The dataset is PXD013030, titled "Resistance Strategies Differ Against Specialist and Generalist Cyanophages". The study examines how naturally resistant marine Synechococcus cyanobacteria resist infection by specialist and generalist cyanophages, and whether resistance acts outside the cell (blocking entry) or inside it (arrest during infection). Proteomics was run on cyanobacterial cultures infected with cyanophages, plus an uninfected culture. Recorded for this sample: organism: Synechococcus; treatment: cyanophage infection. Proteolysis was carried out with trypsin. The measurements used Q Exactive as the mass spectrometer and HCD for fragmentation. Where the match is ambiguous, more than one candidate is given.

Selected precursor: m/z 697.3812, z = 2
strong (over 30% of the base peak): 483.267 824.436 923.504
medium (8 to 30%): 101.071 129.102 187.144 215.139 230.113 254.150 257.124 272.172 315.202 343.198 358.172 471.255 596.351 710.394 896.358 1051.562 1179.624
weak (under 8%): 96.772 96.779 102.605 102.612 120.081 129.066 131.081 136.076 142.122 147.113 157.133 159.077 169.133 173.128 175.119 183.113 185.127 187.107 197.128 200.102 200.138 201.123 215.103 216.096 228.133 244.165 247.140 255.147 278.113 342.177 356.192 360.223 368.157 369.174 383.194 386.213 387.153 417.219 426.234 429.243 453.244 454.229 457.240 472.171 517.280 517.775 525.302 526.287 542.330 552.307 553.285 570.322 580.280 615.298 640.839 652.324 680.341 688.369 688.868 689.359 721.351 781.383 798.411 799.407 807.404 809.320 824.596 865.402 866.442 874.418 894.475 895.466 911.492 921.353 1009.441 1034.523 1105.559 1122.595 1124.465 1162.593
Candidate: LTGAQVNNLPNPR (confidence 99%)
Chemical formula: C59H100N20O19
Theoretical neutral mass: 1392.7474 Da
Error: +0.3 ppm
Cleavages seen: 11 of 12
Observed mass: 1392.748 Da
Peptide ends: one end was not made by the enzyme
Peak labels:
Imm-Q	101.07
internal-GA	129.07
internal-TG-CO	131.08
internal-TG	159.08
y1	175.12
a2	187.14
b2-H2O	197.13
internal-AQ	200.10
internal-QV-CO	200.14
b2	215.14
internal-QV	228.13
internal-TGA	230.11
a3	244.17
b3-H2O	254.15
y2-NH3	255.15
internal-GAQ	257.12
y2	272.17
a4	315.20
internal-QVN	342.18
b4	343.20
internal-GAQV	356.19
internal-TGAQ	358.17
y3	386.21
b5-H2O	453.24
b5-NH3	454.23
b5	471.26
y4	483.27
y9-NH3++	517.78
y9++	526.29
a6	542.33
b6-H2O	552.31
y10-NH3++	553.29
b6	570.32
y5	596.35
y12++	640.84
p-H2O++	688.37
p-NH3++	688.87
y6	710.39
b8-NH3	781.38
b8	798.41
y7-NH3	807.40
y7	824.44
b9-NH3	894.48
b9	911.49
y8	923.50
y9	1051.56
b11-NH3	1105.56
b11	1122.60
y11-NH3	1162.59
y11	1179.62